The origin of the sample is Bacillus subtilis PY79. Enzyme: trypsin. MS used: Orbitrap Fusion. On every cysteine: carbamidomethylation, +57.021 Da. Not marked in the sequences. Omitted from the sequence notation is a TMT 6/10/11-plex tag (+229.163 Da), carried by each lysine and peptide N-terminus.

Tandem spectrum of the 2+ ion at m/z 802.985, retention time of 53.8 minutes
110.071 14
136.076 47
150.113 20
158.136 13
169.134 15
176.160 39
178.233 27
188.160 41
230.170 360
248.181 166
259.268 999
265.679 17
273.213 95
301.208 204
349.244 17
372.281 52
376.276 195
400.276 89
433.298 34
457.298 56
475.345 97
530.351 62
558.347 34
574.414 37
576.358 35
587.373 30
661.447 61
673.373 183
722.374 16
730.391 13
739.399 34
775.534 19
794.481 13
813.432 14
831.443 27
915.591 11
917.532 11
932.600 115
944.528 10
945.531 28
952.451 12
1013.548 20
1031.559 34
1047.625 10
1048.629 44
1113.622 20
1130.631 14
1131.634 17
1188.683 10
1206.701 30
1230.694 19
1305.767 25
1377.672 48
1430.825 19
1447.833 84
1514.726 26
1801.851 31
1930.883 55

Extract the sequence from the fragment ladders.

A precursor at m/z 802.985 with charge 2+ means a neutral mass of 1603.955 Da.

y ladder from the C-terminus, baseline water + proton = 19.018:
y1 376.276: +357.258 = K(+229.16)
y2 475.345: +99.069 = V
y3 574.414: +99.069 = V
y4 661.447: +87.033 = S
y? 932.600: +271.153 = residues not identified by this step
y? 1047.625: +115.025 = maybe D
Last y ion to whole peptide (MH+): 557.34 = residues not identified by this step

Starting from a proton (1.007), the b series reads from the N-terminus:
b1 301.208: +300.201 = A with the terminal +229.16
b2 400.276: +99.068 = V
b3 457.298: +57.022 = G
b4 558.347: +101.049 = T
b5 673.373: +115.026 = maybe D
b6 730.391: +57.018 = G
b7 831.443: +101.052 = T
b8 944.528: +113.085 = L/I
b9 1031.559: +87.031 = S
b10 1130.631: +99.072 = V
Last b ion to MH+ minus water: 456.32 = a gap that could be K(+229.16) + V

That gives AVGT(115.026 Da)GTLSVVK; these steps do not settle the rest. Any L could be I.

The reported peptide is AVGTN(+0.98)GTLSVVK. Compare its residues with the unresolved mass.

115.026 Da is N(+0.98), whose residues add up to 115.027.
Total: 1603.955 Da calculated, 1603.955 Da from the precursor.

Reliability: high
What each peak is: {"230.170": "tag ion", "273.213": "a1", "301.208": "b1", "372.281": "a2", "376.276": "y1", "400.276": "b2", "457.298": "b3", "475.345": "y2", "530.351": "a4", "558.347": "b4", "574.414": "y3", "661.447": "y4", "673.373": "b5", "730.391": "b6", "813.432": "b7-18", "831.443": "b7", "932.600": "y7", "944.528": "b8", "1013.548": "b9-18", "1031.559": "b9", "1047.625": "y8", "1130.631": "b10", "1131.634": "b10 isotope"}